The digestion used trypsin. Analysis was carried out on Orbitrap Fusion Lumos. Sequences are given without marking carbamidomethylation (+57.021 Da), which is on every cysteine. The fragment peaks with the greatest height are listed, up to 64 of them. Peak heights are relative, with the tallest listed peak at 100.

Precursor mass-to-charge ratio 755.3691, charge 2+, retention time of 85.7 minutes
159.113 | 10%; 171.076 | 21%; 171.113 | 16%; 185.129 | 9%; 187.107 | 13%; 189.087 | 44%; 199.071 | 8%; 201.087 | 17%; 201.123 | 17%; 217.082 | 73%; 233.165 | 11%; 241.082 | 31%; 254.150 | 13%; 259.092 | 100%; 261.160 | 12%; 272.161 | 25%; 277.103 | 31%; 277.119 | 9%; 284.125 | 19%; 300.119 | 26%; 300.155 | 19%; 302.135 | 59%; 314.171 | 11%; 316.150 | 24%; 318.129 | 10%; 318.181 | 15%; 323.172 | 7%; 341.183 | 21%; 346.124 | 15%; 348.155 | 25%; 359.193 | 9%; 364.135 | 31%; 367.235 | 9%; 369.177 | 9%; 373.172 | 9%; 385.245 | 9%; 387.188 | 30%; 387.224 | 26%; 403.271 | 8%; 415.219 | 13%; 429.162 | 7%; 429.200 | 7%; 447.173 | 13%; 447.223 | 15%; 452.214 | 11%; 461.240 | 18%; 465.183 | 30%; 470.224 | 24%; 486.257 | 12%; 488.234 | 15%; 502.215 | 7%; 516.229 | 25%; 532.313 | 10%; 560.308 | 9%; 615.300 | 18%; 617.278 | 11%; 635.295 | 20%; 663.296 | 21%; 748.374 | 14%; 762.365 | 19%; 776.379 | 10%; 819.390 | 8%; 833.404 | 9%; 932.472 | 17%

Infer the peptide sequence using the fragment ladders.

The precursor ion (m/z 755.3691, charge 2+) has a neutral mass of 1508.724 Da.

The y series is read from the C-terminus and starts from water plus a proton (19.018):
y2 277.103: +258.085 = a mass that would fit E + E
y3 364.135: +87.032 = S
y4 465.183: +101.048 = T
y6 635.295: +170.112 = a gap (could be A + V, or G + L/I, in either order)
y7 748.374: +113.079 = L/I
Last y ion to MH+: 761.36 = a stretch that the mass alone does not identify

The b ladder begins at 1.007 (a proton) and is read from the N-terminus:
b2 187.107: +186.100 = a gap (could be S + V, in either order)
b3 302.135: +115.028 = D
b4 415.219: +113.084 = L/I
b5 486.257: +71.038 = A
b6 615.300: +129.043 = E
b7 762.365: +147.065 = F
b9 932.472: +170.107 = a gap (could be A + V, or G + L/I, in either order)

The complement of y 635.295 lies 57.03 from b 932.472: G
The complement of y 465.183 lies 113.08 from b 932.472: L/I

Combined: (186.100 Da)DLAEFLGLTS(258.085 Da). These steps give only the mass of each gap. L stands for leucine or isoleucine, which have the same mass.

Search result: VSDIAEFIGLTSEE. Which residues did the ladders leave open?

Gap 186.100 -> VS (186.100)
Gap 258.085 -> EE (258.085)
Its calculated mass is 1508.725 Da, and the precursor gives 1508.724.

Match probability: 0.99
Ion assignments: y2-H2O = 259.092, b3 = 302.135, y2 = 277.103, y3 = 364.135, y4 = 465.183, int SDIA = 387.188, a4 = 387.224, int TSE-H2O = 300.119, int GLT = 272.161, int AEF = 348.155, int SDI = 316.150, y6 = 635.295, b7 = 762.365, int DIA = 300.155, b3-H2O = 284.125, b6 = 615.300, int IAEF = 461.240, b9 = 932.472, y3-H2O = 346.124, int EFIG = 447.223, int FIG = 318.181, y7 = 748.374, b2 = 187.107, int GLT-H2O = 254.150, y4-H2O = 447.173, b4 = 415.219, b5 = 486.257, int IAE = 314.171, y6-H2O = 617.278, int TSE = 318.129, a2 = 159.113, int GLTS = 359.193, int IGLT = 385.245, int DIAE = 429.200